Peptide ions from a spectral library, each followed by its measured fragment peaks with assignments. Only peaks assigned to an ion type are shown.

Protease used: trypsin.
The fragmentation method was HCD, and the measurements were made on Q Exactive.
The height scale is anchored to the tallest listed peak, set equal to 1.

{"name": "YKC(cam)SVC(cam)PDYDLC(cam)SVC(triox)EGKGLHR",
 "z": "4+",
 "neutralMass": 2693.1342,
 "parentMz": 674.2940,
 "peak_mz": [213.087, 230.060, 248.071, 312.177, 329.128, 334.203, 347.140, 452.196, 474.220, 482.284, 491.180, 638.292, 647.288, 667.401, 761.344, 796.444, 798.326, 947.432, 948.914, 949.421],
 "i": [0.28, 0.16, 0.14, 0.29, 0.34, 0.40, 0.20, 0.15, 0.17, 1.00, 0.40, 0.29, 0.34, 0.54, 0.22, 0.21, 0.17, 0.45, 0.24, 0.35],
 "label": ["internal PD", "internal C(cam)S-H2O", "internal C(cam)S", "y_2", "internal C(cam)SV-H2O", "y_6++", "internal C(cam)SV", "b_3", "y_8++", "y_4", "internal PDYD", "b_5", "y_11++", "y_6", "y_13++", "y_7", "b_6", "y_8", "y_16++", "y_16++ M+1"]}
Probability correct: 0.90